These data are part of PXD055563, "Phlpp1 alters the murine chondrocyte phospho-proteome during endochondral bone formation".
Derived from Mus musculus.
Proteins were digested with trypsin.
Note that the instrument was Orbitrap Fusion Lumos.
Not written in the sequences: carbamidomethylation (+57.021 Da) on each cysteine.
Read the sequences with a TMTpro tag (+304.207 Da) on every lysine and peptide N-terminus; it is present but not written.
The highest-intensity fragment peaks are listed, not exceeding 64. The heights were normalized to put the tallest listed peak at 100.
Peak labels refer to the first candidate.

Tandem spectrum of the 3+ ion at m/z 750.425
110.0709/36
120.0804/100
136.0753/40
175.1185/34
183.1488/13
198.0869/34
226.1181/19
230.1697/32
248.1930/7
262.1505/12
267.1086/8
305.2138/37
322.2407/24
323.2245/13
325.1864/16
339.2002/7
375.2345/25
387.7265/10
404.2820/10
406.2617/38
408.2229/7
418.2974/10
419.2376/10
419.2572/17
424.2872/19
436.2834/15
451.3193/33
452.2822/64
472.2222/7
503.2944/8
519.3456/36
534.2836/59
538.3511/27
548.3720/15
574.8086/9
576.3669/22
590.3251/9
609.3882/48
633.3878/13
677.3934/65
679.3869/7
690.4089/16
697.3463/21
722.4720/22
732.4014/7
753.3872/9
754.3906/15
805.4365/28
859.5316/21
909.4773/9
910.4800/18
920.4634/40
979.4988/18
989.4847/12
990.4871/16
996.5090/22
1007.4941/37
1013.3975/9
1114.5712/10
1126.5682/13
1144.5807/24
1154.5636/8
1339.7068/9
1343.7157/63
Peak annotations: y1 +K at 451.32; y2 +S at 538.35; y3 +A at 609.39; y4 +L at 722.47; y5 +H at 859.53; b1 +F at 452.28; b3 +PQ at 677.39; a1 at 424.29; internal PLN at 325.19; internal QPL at 339.20; internal PLNM[Oxidation] at 472.22; immonium H at 110.07; immonium F at 120.08; tag ion at 305.21
Putative peptide: FPQPLNM[Oxidation]LEHLASK
Estimated confidence: 0.99
Modified residues: oxidation on M7 | Molecular formula: C90[13C]14H167N21[15N]4O27S | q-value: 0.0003 | Protein: Neutral alpha-glucosidase AB (Ganab, Q8BHN3) | Residues: 446-459 | Order not fixed by the main ion series: P2-Q3, P4-E9